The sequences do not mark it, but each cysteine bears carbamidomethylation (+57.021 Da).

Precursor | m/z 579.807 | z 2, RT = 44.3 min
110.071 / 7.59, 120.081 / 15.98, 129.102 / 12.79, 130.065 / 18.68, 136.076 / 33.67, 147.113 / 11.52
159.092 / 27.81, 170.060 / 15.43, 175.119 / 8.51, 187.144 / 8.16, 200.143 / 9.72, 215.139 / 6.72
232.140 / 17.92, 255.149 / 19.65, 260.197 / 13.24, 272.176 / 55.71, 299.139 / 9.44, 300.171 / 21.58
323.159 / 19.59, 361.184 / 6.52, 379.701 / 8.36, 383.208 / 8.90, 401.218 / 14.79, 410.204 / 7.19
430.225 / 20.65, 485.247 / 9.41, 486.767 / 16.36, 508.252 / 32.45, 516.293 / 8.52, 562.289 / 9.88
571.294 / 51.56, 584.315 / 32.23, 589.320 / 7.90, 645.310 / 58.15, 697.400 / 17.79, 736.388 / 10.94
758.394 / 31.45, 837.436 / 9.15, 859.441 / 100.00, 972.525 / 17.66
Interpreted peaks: imm H 110.071, imm F 120.081, imm W 159.092, y1 175.119, int(LT-CO) 187.144, int(LT) 215.139, y2 232.140, a2 272.176, b2 300.171, y5++ 323.159, y3 361.184, y6++ 379.701, b3-H2O 383.208, b3 401.218, y7++ 430.225, y8++ 486.767, y4 508.252, parent-NH3++ 571.294, y5 645.310, y6 758.394, y7 859.441, y8 972.525
Leading candidate: WLTLHFEGR
How sure: 99%
Alternative assignments: nothing close
Modifications: none; Monoisotopic mass: 1157.5982 Da; Bond coverage: 8 of 8; Protein match: Protein-glutamine gamma-glutamyltransferase 2 (TGM2, P21980); Residues: 40-48; Observed mass: 1157.599 Da; Residues whose order the peaks leave open: none

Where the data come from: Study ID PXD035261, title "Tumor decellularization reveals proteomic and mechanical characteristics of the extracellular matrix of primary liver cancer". Organism(s): Homo sapiens. Cleavage enzyme: trypsin. How were the spectra acquired? On Orbitrap Fusion Lumos, using HCD.